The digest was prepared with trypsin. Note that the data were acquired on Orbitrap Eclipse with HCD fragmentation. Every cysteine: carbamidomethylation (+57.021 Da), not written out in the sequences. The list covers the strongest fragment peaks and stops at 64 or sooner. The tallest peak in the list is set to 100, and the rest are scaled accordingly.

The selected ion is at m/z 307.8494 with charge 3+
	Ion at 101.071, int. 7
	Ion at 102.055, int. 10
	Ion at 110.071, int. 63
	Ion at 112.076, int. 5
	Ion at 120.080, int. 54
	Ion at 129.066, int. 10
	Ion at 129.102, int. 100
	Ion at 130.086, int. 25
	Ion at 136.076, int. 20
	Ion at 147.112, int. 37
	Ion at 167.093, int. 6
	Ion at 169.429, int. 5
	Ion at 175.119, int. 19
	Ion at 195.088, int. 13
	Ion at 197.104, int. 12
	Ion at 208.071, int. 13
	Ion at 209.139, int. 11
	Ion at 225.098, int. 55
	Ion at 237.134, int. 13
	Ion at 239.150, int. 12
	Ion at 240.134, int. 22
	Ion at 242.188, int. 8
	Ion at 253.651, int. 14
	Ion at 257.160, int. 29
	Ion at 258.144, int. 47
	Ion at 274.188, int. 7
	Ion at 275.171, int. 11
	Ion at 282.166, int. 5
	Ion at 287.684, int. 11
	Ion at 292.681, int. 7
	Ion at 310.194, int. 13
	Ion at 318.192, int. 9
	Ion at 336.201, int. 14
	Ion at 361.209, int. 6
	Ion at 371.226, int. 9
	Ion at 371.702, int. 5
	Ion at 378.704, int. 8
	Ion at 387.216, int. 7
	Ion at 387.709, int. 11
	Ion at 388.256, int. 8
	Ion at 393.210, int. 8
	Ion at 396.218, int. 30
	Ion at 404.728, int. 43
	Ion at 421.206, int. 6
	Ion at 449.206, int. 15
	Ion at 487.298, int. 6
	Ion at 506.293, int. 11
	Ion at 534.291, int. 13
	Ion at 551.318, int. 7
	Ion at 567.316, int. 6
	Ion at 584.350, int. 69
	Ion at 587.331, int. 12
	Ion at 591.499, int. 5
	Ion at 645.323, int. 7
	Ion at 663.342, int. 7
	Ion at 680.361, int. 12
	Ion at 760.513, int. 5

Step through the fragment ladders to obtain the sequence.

The precursor sits at m/z 307.8494 with charge 3+, so the neutral mass is 920.526 Da.

y series, C-terminal residue first, counted from water plus a proton (19.018):
y1 147.112: +128.094 = K
y2 275.171: +128.059 = Q
y3 388.256: +113.085 = L/I
y4 551.318: +163.062 = Y
y5 680.361: +129.043 = E
Mass difference, last y ion to MH+: 241.17 = a gap consistent with K + L/I

b-ion series, N-terminus onward, starting at 1.007 (a proton):
b2 242.188: +241.181 = a gap consistent with K + L/I
b3 371.226: +129.038 = E
b4 534.291: +163.065 = Y
What is left from the last b ion to MH+ less water: 369.23 = an unread stretch

The steps fix [gap 241.181]EYLQK, where a mass stands for residues that they leave open. I and L are not distinguished.

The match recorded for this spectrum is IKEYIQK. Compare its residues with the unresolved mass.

241.181 = IK (calculated 241.179)
Calculated mass 920.533 Da; observed 920.526 Da.

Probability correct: 99%
Peak labels: {"147.112": "y1", "275.171": "y2", "388.256": "y3", "551.318": "y4", "680.361": "y5", "404.728": "y6++", "242.188": "b2", "371.226": "b3", "534.291": "b4", "129.102": "y1-H2O", "130.086": "y1-NH3", "257.160": "y2-H2O", "258.144": "y2-NH3", "396.218": "y6-NH3++", "421.206": "int(KEY)", "101.071": "Imm-Q", "102.055": "Imm-E", "136.076": "Imm-Y"}